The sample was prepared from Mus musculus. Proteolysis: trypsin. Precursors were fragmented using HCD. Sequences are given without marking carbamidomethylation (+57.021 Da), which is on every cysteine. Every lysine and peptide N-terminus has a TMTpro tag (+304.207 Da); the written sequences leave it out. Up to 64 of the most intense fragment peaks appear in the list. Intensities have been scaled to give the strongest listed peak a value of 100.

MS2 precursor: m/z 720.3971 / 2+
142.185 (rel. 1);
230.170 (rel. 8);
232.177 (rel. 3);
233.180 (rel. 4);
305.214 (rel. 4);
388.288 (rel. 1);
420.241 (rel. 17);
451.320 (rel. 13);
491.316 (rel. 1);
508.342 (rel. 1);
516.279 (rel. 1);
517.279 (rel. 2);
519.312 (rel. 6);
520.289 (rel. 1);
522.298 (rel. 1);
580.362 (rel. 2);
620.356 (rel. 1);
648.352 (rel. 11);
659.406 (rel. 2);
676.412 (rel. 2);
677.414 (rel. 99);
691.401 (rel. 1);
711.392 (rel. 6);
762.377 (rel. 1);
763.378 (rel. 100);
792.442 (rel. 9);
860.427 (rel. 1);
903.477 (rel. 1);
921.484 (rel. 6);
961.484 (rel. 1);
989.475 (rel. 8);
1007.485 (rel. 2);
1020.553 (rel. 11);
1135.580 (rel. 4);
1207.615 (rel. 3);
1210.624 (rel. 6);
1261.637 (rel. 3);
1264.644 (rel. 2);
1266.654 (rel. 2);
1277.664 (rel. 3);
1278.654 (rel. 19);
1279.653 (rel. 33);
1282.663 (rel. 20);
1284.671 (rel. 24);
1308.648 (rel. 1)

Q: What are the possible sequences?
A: DVEDPEK (99%)

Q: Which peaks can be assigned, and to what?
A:
- 763.38: b4
- 677.41: y3
- 420.24: b1
- 451.32: y1
- 648.35: b3
- 1020.55: y6
- 792.44: y4
- 989.48: b6
- 711.39: p-H2O²⁺
- 519.31: b2
- 921.48: y5
- 305.21: cleaved tag
- 580.36: y2
- 659.41: y3-H2O
- 620.36: a3
- 491.32: a2
- 860.43: b5
- 961.48: a6
- 903.48: y5-H2O